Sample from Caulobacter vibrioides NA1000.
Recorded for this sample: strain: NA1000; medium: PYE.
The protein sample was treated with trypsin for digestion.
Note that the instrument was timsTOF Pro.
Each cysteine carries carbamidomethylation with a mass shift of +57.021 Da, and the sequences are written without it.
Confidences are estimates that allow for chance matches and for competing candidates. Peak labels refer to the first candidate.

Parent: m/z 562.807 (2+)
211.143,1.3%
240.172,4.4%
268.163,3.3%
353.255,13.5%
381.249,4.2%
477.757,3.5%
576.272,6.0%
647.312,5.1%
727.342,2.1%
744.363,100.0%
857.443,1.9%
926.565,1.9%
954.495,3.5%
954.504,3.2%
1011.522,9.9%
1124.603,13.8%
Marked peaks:
ion	m/z
int. PI	211.14
a3	240.17
b3	268.16
a4	353.26
b4	381.25
y9²⁺	477.76
y5	576.27
y6	647.31
y7-NH3	727.34
y7	744.36
y8	857.44
y9	954.50
y10	1011.52
p	1124.60
Candidate peptides:
* IGPIPAGNETR [near certain]
Modifications: none
Matched intensity: 97%
Bonds covered: 6 of 10
Organism: Caulobacter vibrioides
Observed mass: 1123.599 Da
Stretches of unproven order: G7-R11